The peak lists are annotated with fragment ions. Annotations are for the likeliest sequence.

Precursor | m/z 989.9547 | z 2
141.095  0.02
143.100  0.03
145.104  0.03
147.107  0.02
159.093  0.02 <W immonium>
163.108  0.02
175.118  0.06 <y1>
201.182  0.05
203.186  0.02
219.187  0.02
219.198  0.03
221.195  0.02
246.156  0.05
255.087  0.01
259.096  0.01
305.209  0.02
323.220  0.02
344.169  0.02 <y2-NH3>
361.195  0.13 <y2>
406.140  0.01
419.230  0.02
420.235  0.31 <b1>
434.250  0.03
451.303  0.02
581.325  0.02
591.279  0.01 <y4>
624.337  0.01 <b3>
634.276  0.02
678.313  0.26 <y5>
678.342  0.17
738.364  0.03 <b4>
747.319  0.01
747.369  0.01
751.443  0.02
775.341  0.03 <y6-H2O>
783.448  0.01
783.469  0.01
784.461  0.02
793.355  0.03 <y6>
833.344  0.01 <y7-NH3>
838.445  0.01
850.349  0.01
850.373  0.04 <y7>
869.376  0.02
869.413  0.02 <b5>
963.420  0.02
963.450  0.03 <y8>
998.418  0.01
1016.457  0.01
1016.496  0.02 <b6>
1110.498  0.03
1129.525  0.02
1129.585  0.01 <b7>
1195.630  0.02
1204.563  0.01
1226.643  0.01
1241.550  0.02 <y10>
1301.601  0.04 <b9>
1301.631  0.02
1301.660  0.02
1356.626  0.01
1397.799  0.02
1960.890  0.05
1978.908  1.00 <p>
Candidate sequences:
1. (+304.21)-N(+0.98)GFNMFLGN(+0.98)STEWR (99%)
Intensity explained: 67% | Bonds covered: 11 of 13 | From protein: Delta-1-pyrroline-5-carboxylate synthase (Ahy_B04g072623, A0A444ZNE3) | Taxon: Arachis hypogaea | Precursor neutral mass: 1977.895 Da

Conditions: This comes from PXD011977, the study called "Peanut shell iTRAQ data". Derived from Arachis hypogaea. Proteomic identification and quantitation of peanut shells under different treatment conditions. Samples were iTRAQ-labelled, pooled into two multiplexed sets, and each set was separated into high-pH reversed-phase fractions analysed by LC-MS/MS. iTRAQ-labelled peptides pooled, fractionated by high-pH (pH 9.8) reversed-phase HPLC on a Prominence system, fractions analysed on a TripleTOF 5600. Conditions of this sample: run type: fraction series; material: shell; extract: high-pH reversed-phase peptide fraction; itraq channels: mixed treatment conditions. Enzyme: trypsin. The spectra were recorded on TripleTOF 5600.